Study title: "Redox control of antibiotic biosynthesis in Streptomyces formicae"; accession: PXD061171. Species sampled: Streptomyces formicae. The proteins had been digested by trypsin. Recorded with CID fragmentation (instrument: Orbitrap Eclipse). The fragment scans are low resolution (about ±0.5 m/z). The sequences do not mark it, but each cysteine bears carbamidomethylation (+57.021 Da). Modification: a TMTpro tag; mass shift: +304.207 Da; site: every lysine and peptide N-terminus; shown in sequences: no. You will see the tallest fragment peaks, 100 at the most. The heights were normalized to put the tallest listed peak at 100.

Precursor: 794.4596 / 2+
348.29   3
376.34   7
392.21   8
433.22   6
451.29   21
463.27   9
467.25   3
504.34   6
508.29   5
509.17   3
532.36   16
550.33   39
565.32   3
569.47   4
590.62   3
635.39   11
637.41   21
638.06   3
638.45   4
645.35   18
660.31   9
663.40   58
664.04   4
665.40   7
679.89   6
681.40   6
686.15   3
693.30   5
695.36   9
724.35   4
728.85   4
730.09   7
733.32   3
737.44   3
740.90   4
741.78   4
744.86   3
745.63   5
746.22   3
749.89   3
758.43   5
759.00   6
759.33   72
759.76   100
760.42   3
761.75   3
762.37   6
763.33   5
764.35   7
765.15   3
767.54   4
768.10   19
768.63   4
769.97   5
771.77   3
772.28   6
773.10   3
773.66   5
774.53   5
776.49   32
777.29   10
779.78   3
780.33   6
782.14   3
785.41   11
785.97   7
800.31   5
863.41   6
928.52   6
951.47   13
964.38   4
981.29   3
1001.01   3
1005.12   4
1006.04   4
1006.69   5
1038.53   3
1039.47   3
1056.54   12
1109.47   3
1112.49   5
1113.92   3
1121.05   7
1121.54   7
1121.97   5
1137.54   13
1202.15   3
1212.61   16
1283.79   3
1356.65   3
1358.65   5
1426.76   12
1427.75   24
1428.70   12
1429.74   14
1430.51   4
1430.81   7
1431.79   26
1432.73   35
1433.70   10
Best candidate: AGVQQYWK, probability 99%
Theoretical neutral mass: 1586.9066 Da
Intensity explained: 16%
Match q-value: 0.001
Protein: Putative secreted lipase (KY5_7581, A0A291QLM0)
Position in protein: 215-222
Protein's organism: Streptomyces formicae
Annotated peaks:
348.29,a1
376.34,b1
451.29,y1
504.34,a3
532.36,b3
637.41,y2
660.31,b4
785.41,precursor-H2O++
928.52,y4
951.47,b6
1038.53,y5-H2O
1039.47,y5-NH3
1056.54,y5
1137.54,b7
1212.61,y7